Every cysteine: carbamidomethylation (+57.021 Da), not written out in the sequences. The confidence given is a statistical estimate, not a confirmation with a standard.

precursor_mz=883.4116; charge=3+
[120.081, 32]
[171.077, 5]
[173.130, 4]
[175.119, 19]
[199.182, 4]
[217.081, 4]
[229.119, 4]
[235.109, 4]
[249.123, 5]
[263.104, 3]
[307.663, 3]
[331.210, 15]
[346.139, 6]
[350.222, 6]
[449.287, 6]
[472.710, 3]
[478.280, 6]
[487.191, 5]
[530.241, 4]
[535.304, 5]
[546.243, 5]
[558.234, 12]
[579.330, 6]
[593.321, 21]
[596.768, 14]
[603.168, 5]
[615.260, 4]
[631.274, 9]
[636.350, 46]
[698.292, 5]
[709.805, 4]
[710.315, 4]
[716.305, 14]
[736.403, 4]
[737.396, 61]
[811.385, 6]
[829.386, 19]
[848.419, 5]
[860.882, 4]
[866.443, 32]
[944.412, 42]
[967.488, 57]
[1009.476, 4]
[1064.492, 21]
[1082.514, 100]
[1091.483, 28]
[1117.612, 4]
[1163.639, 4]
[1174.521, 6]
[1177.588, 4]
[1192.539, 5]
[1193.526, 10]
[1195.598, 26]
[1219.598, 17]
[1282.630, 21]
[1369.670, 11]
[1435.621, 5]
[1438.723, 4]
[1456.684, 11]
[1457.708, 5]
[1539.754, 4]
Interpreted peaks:
1082.514  y10
737.396  y7
967.488  y9
636.350  y6
944.412  b9
866.443  y8
120.081  imm(F)
1091.483  b10
1195.598  y11
1282.630  y12
1064.492  y10-18
175.119  y1
829.386  b8
331.210  y3
596.768  b11^2
716.305  b7
558.234  b5
1456.684  y14
1369.670  y13
631.274  b12-18^2
811.385  b8-18
579.330  y5
1174.521  b11-18
478.280  y4
1192.539  b11
698.292  b7-18
487.191  b4
1435.621  b14-18
249.123  internal FT
546.243  b10^2
848.419  y8-18
615.260  b6
217.081  internal DT
1539.754  y15-18
1177.588  y11-18
530.241  a5
229.119  internal ID
235.109  b2
263.104  internal DF
472.710  b9^2
Putative peptide: AYDHAGTIDFTSSSLDTETGTFGVR
Match probability: 0.99
PTMs: none; Elemental formula: C114H170N30O43; Precursor mass error: +3.5 ppm; From protein: HlyD family secretion protein (BruAb1_0317, Q57F67); Precursor neutral mass: 2647.213 Da

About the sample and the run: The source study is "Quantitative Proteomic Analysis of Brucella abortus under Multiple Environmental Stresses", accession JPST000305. Origin (species): Brucella abortus. The sample: strain: 104-M; material: cells. Protein digestion was performed with trypsin. MS/MS acquired on Q Exactive.